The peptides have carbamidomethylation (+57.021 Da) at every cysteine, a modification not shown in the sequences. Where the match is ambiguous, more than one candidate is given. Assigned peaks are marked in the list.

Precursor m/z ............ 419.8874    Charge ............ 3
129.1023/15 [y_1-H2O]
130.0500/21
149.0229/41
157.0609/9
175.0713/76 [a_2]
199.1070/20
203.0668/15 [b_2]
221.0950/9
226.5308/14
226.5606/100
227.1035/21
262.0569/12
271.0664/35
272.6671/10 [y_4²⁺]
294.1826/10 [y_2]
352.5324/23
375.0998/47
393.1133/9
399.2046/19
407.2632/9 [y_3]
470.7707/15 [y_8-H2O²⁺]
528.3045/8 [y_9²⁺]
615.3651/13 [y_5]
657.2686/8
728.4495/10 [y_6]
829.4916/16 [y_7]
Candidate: DSPETLAHLFK
Conf.: 99%
Mods: none
Molecular formula: C57H88N14O18
Theoretical neutral mass: 1256.6401 Da
Precursor mass error: +0.2 ppm
Intensity explained: 34%
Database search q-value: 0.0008
Protein match: Glyceraldehyde-3-phosphate dehydrogenase (gap, A0A172T344)
Location: 35-45
Order not fixed by the main ion series: D1-S2, P3-E4, F10-K11

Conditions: Conditions of this sample: organism: Fervidobacterium sp; strain: DSM 21710; genome: CP126500. Digested with trypsin. MS instrument: Orbitrap Exploris 480.